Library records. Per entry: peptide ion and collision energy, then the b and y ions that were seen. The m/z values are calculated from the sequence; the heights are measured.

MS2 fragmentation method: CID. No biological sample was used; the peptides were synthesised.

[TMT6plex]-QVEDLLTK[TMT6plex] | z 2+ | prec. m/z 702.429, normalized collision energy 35
BEGIN PEAKS
358.229;50 [b1+]
376.276;100 [y1+]
457.297;27 [b2+]
474.284;5 [y6++]
477.323;44 [y2+]
586.340;40 [b3+]
590.407;31 [y3+]
814.451;31 [b5+]
818.518;23 [y5+]
927.535;26 [b6+]
947.561;26 [y6+]
1028.583;48 [b7+]
1046.630;44 [y7+]
END PEAKS

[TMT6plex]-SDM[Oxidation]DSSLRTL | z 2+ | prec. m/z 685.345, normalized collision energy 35
BEGIN PEAKS
233.150;4 [y2+]
317.202;6 [b1+]
389.251;6 [y3+]
432.229;100 [b2+]
502.335;6 [y4+]
569.274;50 [b8++]
579.265;11 [b3+]
589.367;7 [y5+]
619.798;33 [b9++]
694.292;72 [b4+]
781.324;7 [b5+]
791.426;7 [y7+]
868.356;9 [b6+]
938.461;65 [y8+]
981.440;13 [b7+]
1053.488;4 [y9+]
END PEAKS

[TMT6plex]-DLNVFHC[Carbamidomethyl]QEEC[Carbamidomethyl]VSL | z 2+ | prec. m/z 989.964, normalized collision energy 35
BEGIN PEAKS
345.197;9 [b1+]
458.281;5 [b2+]
478.233;4 [y4+]
558.279;4 [b7++]
572.324;14 [b3+]
622.308;17 [b8++]
671.393;30 [b4+]
686.829;42 [b9++]
736.318;2 [y6+]
751.351;80 [b10++]
761.327;2 [y12++]
817.869;37 [y13++]
818.461;49 [b5+]
831.366;96 [b11++]
864.377;4 [y7+]
880.900;100 [b12++]
924.416;52 [b13++]
955.520;44 [b6+]
1024.407;9 [y8+]
1115.551;13 [b7+]
1161.466;22 [y9+]
1243.609;9 [b8+]
1308.535;13 [y10+]
1372.652;11 [b9+]
1407.603;2 [y11+]
1501.694;9 [b10+]
1521.646;1 [y12+]
1634.730;5 [y13+]
END PEAKS

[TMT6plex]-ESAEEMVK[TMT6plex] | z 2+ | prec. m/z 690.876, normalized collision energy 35
BEGIN PEAKS
359.213;25 [b1+]
376.276;62 [y1+]
432.739;1 [y5++]
446.245;9 [b2+]
475.344;26 [y2+]
517.282;12 [b3+]
606.385;43 [y3+]
646.325;100 [b4+]
735.427;25 [y4+]
775.367;37 [b5+]
864.470;16 [y5+]
906.408;29 [b6+]
935.507;11 [y6+]
1005.476;38 [b7+]
1022.539;41 [y7+]
END PEAKS

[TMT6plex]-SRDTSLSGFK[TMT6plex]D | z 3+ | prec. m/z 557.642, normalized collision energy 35
BEGIN PEAKS
237.155;6 [b2++]
246.155;12 [y2++]
294.669;33 [b3++]
317.202;4 [b1+]
319.689;3 [y3++]
345.193;7 [b4++]
348.200;6 [y4++]
388.709;12 [b5++]
391.716;8 [y5++]
445.251;36 [b6++]
448.258;11 [y6++]
473.303;11 [b2+]
488.767;18 [b7++]
491.303;89 [y2+]
517.277;35 [b8++]
542.298;100 [y8++]
588.330;14 [b3+]
590.812;21 [b9++]
599.811;7 [y9++]
638.371;17 [y3+]
677.862;8 [y10++]
695.393;49 [y4+]
769.441;6 [b10++]
776.410;3 [b5+]
782.425;49 [y5+]
889.494;7 [b6+]
895.509;4 [y6+]
976.526;4 [b7+]
982.541;3 [y7+]
1033.548;3 [b8+]
1083.588;12 [y8+]
1180.616;4 [b9+]
END PEAKS

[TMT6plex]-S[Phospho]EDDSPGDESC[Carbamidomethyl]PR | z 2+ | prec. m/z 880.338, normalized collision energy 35
BEGIN PEAKS
272.172;3 [y2+]
397.169;4 [b1+]
432.202;3 [y3+]
519.234;14 [y4+]
526.211;2 [b2+]
641.238;17 [b3+]
648.277;51 [y5+]
682.257;1 [y12++]
756.265;54 [b4+]
763.304;7 [y6+]
820.325;10 [y7+]
843.297;14 [b5+]
917.378;37 [y8+]
940.350;3 [b6+]
997.371;3 [b7+]
1004.410;100 [y9+]
1112.398;22 [b8+]
1119.437;28 [y10+]
1234.464;7 [y11+]
1241.441;5 [b9+]
1363.507;6 [y12+]
1488.504;5 [b11+]
END PEAKS

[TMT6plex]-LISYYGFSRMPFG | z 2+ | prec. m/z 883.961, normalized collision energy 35
BEGIN PEAKS
320.160;6 [y3+]
343.254;50 [b1+]
451.201;3 [y4+]
456.338;27 [b2+]
531.247;4 [y9++]
543.370;24 [b3+]
607.302;13 [y5+]
656.295;9 [y11++]
658.864;100 [b9++]
694.334;16 [y6+]
706.434;31 [b4+]
712.837;4 [y12++]
724.384;36 [b10++]
772.910;19 [b11++]
841.403;29 [y7+]
846.445;93 [b12++]
869.497;41 [b5+]
898.424;29 [y8+]
926.518;20 [b6+]
1061.487;33 [y9+]
1073.587;17 [b7+]
1160.619;7 [b8+]
1224.551;20 [y10+]
1311.583;49 [y11+]
1316.720;3 [b9+]
1424.667;41 [y12+]
1447.760;11 [b10+]
END PEAKS

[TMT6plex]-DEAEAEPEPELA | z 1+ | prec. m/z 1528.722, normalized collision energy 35
BEGIN PEAKS
474.240;6 [b2+]
545.277;8 [b3+]
655.330;3 [y6+]
674.319;30 [b4+]
745.357;29 [b5+]
874.399;100 [b6+]
971.452;6 [b7+]
1100.495;49 [b8+]
1326.590;18 [b10+]
1439.674;23 [b11+]
END PEAKS

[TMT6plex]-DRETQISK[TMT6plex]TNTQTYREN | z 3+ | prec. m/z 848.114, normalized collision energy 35
BEGIN PEAKS
345.197;17 [b1+]
501.298;8 [b2+]
630.341;12 [b3+]
682.315;8 [y5+]
708.914;17 [b8++]
731.389;4 [b4+]
742.389;33 [y10++]
759.438;17 [b9++]
785.905;12 [y11++]
810.374;100 [y6+]
816.459;50 [b10++]
911.422;4 [y7+]
931.013;17 [b12++]
957.000;21 [y14++]
972.531;17 [b6+]
981.536;4 [b13++]
1021.521;17 [y15++]
1025.465;8 [y8+]
1063.068;12 [b14++]
1099.572;21 [y16++]
1126.512;12 [y9+]
1141.119;8 [b15++]
END PEAKS

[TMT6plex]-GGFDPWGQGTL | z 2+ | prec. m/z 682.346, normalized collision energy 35
BEGIN PEAKS
233.150;4 [y2+]
290.171;22 [y3+]
344.213;9 [b2+]
418.230;9 [y4+]
475.251;52 [y5+]
491.282;13 [b3+]
606.308;70 [b4+]
661.330;9 [y6+]
703.361;4 [b5+]
758.383;48 [y7+]
873.410;9 [y8+]
889.441;100 [b6+]
946.462;22 [b7+]
1074.521;70 [b8+]
1077.500;4 [y10+]
1131.542;13 [b9+]
END PEAKS